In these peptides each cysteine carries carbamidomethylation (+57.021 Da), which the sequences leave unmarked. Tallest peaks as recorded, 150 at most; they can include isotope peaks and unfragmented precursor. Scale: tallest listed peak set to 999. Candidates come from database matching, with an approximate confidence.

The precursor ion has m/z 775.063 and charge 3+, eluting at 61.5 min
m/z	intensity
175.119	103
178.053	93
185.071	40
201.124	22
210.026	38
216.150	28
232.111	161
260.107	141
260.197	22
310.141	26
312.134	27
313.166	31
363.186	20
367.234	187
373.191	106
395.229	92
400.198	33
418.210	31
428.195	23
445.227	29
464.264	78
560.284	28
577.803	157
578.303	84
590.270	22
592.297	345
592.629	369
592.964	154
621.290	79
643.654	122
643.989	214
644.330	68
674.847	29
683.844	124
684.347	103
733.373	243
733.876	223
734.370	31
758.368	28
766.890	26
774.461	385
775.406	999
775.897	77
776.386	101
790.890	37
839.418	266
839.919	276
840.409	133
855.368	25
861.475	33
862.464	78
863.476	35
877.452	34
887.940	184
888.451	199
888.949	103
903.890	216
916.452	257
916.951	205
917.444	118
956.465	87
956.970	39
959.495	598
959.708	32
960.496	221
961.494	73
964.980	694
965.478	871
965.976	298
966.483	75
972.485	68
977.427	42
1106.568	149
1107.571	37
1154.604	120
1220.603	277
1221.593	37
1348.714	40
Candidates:
* [Gln->pyro-Glu]-QLGLPGPPDVPDHAAYHPFRR: near certain, 99%
Mods: cyclisation to pyroglutamate on the N-terminus | Theoretical neutral mass: 2322.1658 Da | Share of listed intensity explained: 45% | Cleavages seen: 10 of 20 | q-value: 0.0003 | Protein: Inter-alpha-trypsin inhibitor heavy chain H4 (ITIH4, Q14624) | Location: 669-689
Interpreted peaks: 175.119 (y1), 310.141 (int PPD), 367.234 (a4), 395.229 (b4), 577.803 (y9²⁺), 578.303 (y9²⁺+i), 621.290 (int PPDVPD), 674.847 (y11-H2O²⁺), 683.844 (y11²⁺), 684.347 (y11²⁺+i), 733.373 (y12²⁺), 733.876 (y12²⁺+i), 790.890 (y13²⁺), 839.418 (y14²⁺), 839.919 (y14²⁺+i), 887.940 (y15²⁺), 916.452 (y16²⁺), 916.951 (y16²⁺+i), 917.444 (y16²⁺+2i), 956.465 (y17-NH3²⁺), 956.970 (y17-NH3²⁺+i), 964.980 (y17²⁺), 965.478 (y17²⁺+i), 965.976 (y17²⁺+2i), 966.483 (y17²⁺+3i), 1106.568 (y20²⁺), 1154.604 (y9)

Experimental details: Sample source (organism): Homo sapiens. Sample details: material: depleted plasma; treatment: adalimumab; clinical group: axial spondyloarthritis, responder. Cleaved with trypsin. The instrument was Q Exactive HF.